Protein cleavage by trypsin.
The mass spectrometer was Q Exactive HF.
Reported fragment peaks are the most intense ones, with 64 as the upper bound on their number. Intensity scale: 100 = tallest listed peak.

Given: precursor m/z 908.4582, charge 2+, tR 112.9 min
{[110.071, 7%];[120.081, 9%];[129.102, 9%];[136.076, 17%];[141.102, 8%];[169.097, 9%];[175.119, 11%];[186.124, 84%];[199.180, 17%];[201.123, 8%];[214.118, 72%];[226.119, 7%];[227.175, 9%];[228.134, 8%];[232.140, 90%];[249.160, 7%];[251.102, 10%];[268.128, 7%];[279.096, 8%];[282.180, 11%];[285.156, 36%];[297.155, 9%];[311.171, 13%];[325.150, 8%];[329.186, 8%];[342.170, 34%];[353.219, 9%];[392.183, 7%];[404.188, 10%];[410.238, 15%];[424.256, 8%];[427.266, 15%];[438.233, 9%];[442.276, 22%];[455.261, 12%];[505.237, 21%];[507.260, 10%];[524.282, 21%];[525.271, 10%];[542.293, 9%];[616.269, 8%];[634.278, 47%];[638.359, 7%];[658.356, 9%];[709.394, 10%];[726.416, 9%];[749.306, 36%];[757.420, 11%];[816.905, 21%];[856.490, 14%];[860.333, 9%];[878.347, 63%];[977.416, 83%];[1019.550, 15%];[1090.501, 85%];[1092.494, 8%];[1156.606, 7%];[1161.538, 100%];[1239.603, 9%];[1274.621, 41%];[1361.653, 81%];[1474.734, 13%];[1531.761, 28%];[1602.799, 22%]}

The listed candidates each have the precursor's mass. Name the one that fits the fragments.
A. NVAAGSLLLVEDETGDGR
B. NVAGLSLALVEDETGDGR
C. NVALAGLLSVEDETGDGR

The answer is B, NVAGLSLALVEDETGDGR. Series b and y, matched ions: 14 for A, 20 for B and 12 for C.

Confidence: 99%
Peak annotations: 175.119 (y1), 186.124 (a2), 201.123 (internal LS), 214.118 (b2), 228.134 (internal VAG), 232.140 (y2), 268.128 (b3-NH3), 285.156 (b3), 325.150 (b4-NH3), 404.188 (y4), 427.266 (a5), 438.233 (b5-NH3), 455.261 (b5), 505.237 (y5), 524.282 (b6-H2O), 525.271 (b6-NH3), 542.293 (b6), 616.269 (y6-H2O), 634.278 (y6), 709.394 (b8-NH3), 726.416 (b8), 749.306 (y7), 860.333 (y8-H2O), 878.347 (y8), 977.416 (y9), 1090.501 (y10), 1161.538 (y11), 1274.621 (y12), 1361.653 (y13), 1474.734 (y14), 1531.761 (y15), 1602.799 (y16)